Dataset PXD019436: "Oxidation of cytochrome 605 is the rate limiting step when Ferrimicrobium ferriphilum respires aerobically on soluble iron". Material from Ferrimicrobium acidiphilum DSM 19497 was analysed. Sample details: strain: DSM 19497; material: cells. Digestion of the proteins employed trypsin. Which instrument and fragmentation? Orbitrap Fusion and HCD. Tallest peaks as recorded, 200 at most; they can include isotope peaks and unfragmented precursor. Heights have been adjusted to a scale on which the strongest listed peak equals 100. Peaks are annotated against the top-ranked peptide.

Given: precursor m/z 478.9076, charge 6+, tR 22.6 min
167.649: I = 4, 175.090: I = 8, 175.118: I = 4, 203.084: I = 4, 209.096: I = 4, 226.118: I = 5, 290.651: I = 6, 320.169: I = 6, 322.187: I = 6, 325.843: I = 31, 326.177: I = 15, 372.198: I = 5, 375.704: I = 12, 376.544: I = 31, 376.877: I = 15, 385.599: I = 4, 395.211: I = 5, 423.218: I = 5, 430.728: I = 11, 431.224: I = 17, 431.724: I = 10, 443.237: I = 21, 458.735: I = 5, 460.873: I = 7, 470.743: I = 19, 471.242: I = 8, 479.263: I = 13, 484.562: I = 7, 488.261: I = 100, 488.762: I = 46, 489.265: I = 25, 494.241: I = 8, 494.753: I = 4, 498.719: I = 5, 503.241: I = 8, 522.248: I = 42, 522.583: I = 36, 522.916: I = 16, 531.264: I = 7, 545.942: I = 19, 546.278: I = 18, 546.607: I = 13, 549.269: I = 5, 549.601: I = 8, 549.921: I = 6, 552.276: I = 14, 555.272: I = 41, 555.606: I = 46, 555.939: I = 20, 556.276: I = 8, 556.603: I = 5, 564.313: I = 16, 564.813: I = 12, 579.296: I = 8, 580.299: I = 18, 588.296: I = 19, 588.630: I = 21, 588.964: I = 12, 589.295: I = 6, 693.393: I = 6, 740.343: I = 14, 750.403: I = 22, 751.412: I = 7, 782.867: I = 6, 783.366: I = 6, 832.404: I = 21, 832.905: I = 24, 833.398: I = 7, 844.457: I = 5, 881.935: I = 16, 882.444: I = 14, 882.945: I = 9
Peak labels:
m/z 175.118: y1
m/z 443.237: y5
m/z 580.299: y6
m/z 290.651: y6 2+
m/z 750.403: y8
m/z 375.704: y8 2+
m/z 488.261: y10 2+
m/z 325.843: y10 3+
m/z 322.187: b3
m/z 423.218: b8 2+
m/z 458.735: b9 2+
m/z 503.241: b15 3+
m/z 782.867: b16 2+
m/z 522.248: b16 3+
m/z 832.404: b17 2+
m/z 555.272: b17 3+
m/z 881.935: b18 2+
m/z 588.296: b18 3+
m/z 431.224: y9-NH3 2+
m/z 226.118: internal-PQ
m/z 326.177: y10 3+ isotope
m/z 431.724: y9-NH3 2+ isotope
m/z 488.762: y10 2+ isotope
m/z 489.265: y10 2+ 2nd isotope
m/z 522.583: b16 3+ isotope
m/z 522.916: b16 3+ 2nd isotope
m/z 555.606: b17 3+ isotope
m/z 555.939: b17 3+ 2nd isotope
m/z 556.276: b17 3+ 3rd isotope
m/z 588.630: b18 3+ isotope
m/z 588.964: b18 3+ 2nd isotope
m/z 589.295: b18 3+ 3rd isotope
m/z 751.412: y8 isotope
m/z 783.366: b16 2+ isotope
m/z 832.905: b17 2+ isotope
m/z 882.444: b18 2+ isotope
m/z 882.945: b18 2+ 2nd isotope
Peptide candidates:
1. IAHLTHDGAADNPGHGVVMPQGIHGGPGR (90%)
Precursor error: +0.8 ppm
Matched intensity: 69%
Source protein: 3,4-dehydroadipyl-CoA semialdehyde dehydrogenase (boxD, A0A0D8FS84)
Species: Ferrimicrobium acidiphilum